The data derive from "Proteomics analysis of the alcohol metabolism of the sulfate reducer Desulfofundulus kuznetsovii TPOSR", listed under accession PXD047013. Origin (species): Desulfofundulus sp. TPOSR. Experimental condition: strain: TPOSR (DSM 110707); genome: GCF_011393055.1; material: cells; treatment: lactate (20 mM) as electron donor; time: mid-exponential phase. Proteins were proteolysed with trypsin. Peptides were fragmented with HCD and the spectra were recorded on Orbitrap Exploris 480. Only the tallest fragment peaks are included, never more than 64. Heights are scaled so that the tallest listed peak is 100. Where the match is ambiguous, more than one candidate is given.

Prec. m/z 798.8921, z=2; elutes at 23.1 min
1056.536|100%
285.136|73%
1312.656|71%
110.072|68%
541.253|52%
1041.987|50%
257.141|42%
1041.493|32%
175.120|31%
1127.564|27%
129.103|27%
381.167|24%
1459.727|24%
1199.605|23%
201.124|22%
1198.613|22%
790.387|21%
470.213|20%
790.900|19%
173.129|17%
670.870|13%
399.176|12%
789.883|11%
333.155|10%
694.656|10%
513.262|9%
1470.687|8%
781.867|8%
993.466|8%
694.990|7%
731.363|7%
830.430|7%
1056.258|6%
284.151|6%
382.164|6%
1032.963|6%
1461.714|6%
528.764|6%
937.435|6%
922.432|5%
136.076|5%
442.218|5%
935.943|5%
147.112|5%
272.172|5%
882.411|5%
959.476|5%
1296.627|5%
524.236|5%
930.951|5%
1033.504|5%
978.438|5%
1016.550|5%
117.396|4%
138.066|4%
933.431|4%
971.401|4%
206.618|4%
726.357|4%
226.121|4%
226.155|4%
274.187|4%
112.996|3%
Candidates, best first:
1. HFNAAPEVAQELDR: 99%
Theoretical neutral mass: 1595.7692 Da
Mass error: +0.3 ppm
Share of listed intensity explained: 63%
Bond coverage: 10 of 13
From protein: Small ribosomal subunit protein bS6 (rpsF, A0A1M6D3X8)
Observed mass: 1595.770 Da
Assignments:
m/z 110.07: immonium H
m/z 175.12: y1
m/z 257.14: a2
m/z 285.14: b2
m/z 333.16: internal FNA
m/z 381.17: b3-H2O
m/z 399.18: b3
m/z 442.22: a4
m/z 470.21: b4
m/z 528.76: y9^2+
m/z 541.25: b5
m/z 731.36: y6
m/z 789.88: precursor-H2O^2+
m/z 790.39: precursor-NH3^2+
m/z 830.43: y7
m/z 937.44: b9
m/z 959.48: y8
m/z 1056.54: y9
m/z 1127.56: y10
m/z 1198.61: y11
m/z 1312.66: y12
m/z 1459.73: y13